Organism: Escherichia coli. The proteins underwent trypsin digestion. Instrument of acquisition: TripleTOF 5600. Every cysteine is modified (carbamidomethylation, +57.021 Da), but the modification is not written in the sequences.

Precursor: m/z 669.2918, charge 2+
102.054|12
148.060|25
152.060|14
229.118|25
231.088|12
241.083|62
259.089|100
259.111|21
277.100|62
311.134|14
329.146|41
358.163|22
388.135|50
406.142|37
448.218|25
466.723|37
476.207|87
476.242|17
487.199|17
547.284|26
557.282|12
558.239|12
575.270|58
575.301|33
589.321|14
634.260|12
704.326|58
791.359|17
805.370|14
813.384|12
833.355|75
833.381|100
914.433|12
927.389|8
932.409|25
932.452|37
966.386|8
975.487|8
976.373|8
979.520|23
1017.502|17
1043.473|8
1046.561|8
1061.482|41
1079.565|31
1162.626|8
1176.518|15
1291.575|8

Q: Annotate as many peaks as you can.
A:
imm. E: 102.054
y1: 148.060
int(VE): 229.118
y2-H2O: 259.089
y2: 277.100
b3-H2O: 311.134
b3: 329.146
y3-H2O: 388.135
y3: 406.142
a4: 448.218
b4: 476.207
y4-H2O: 487.199
b5-H2O: 557.282
y5: 634.260
b6: 704.326
a7: 805.370
b7: 833.355
b8-H2O: 914.433
b8: 932.452
b9-H2O: 1043.473
b9: 1061.482
y10-H2O: 1176.518

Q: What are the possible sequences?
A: (me2)-DANFVEEVEEE
Est. probability: 90%
Also possible: none close

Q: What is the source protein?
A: Ribosome-associated factor Y (yfiA, P0AD51), residues 103 to 113.

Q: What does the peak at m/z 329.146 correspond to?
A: m/z 329.146 is identified as b3, representing the first 3 residues (DAN), charge 1+.